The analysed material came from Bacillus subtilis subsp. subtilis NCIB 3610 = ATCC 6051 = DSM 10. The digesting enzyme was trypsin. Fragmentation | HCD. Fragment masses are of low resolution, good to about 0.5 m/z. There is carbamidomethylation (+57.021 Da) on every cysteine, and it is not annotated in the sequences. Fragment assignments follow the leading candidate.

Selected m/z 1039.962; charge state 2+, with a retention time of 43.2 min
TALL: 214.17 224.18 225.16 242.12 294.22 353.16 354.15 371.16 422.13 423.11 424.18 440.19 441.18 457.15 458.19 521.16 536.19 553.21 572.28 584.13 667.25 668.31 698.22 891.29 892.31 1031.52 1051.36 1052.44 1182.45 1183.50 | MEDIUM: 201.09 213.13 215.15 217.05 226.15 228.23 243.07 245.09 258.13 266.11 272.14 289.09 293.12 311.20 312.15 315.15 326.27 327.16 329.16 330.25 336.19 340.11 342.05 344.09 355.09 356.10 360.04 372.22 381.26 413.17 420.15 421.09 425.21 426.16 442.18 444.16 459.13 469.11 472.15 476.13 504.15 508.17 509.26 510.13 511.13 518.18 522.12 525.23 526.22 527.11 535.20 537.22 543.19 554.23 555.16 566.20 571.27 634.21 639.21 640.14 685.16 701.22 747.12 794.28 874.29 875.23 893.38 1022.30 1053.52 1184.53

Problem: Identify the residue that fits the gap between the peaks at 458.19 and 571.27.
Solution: The match is leucine or isoleucine (L/I): gap 113.08, residue mass 113.08.

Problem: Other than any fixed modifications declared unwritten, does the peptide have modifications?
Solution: No, none.

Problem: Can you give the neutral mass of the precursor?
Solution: The value is 2077.909 Da, the product of (m/z − 1.00728) and 2.

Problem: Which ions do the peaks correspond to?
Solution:
mz,ion
289.09,y2
420.15,y3
521.16,y4
634.21,y5
794.28,y6
891.29,y7
1051.36,y8
1182.45,y9
242.12,b2
371.16,b3
458.19,b4
571.27,b5
272.14,y2-17
504.15,y4-17
224.18,b2-18
225.16,b2-17
353.16,b3-18
440.19,b4-18
553.21,b5-18
667.25,b6-18
214.17,a2
543.19,a5
372.22,b3 M+1
459.13,b4 M+1

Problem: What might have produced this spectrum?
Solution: QIESLNPDMCPCLTMNR
Reliability: firm, 99%

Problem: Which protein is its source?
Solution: Quinolinate synthase (nadA, Q9KWZ1), residues 309 to 325.

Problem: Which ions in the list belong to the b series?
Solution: b2, b3, b4 and b5.

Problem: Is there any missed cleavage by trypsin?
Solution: No missed cleavages.

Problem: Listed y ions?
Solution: y2, y3, y4, y5, y6, y7, y8 and y9.